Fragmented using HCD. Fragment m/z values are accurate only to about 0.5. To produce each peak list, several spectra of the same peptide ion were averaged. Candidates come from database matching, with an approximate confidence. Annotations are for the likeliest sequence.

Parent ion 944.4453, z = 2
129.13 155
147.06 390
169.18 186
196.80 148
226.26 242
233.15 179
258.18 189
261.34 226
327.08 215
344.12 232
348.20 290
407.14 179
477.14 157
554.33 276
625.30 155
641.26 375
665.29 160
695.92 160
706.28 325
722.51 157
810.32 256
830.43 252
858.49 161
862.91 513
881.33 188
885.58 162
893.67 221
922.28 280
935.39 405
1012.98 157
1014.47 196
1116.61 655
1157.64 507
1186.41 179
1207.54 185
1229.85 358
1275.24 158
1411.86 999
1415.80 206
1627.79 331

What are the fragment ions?
1411.86 -> y11, 862.91 -> y14++, 935.39 -> precursor-H2O++, 147.06 -> y1, 1627.79 -> y13, 706.28 -> y11++, 348.20 -> b3, 554.33 -> y4, 830.43 -> y6, 261.34 -> b2, 258.18 -> y2-H2O, 233.15 -> a2, 407.14 -> y3, 477.14 -> b4, 129.13 -> y1-H2O

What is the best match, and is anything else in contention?
1) YPSEPQENLLYFMEK	secure, 99%